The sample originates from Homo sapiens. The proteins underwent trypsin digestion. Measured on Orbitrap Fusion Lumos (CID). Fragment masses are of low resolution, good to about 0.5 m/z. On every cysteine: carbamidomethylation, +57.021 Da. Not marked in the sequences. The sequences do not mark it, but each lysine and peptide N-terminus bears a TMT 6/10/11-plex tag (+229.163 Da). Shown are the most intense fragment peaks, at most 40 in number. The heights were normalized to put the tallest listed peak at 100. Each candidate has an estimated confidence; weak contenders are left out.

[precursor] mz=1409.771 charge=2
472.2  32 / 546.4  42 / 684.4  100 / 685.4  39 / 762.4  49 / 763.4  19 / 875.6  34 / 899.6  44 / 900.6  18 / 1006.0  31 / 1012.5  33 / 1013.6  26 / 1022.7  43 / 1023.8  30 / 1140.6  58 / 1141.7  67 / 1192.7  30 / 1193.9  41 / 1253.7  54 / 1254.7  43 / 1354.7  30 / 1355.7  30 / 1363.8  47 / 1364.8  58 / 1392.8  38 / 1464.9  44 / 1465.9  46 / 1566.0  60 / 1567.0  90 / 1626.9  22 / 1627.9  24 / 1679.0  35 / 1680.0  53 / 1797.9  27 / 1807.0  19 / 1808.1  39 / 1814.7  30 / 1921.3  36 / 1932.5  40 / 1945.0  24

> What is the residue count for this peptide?
22 residues.

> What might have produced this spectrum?
NQPDSQLQLTTGNGLFLSEGLK
Conf.: 99%

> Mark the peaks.
472.2  b(2)
546.4  y(3)
684.4  b(4)
685.4  b(4) isotope
762.4  y(5)
763.4  y(5) isotope
875.6  y(6)
899.6  b(6)
900.6  b(6) isotope
1012.5  b(7)
1013.6  b(7) isotope
1022.7  y(7)
1023.8  y(7) isotope
1140.6  b(8)
1192.7  y(9)
1253.7  b(9)
1254.7  b(9) isotope
1354.7  b(10)
1355.7  b(10) isotope
1363.8  y(11)
1464.9  y(12)
1465.9  y(12) isotope
1566.0  y(13)
1626.9  b(13)
1627.9  b(13) isotope
1679.0  y(14)
1807.0  y(15)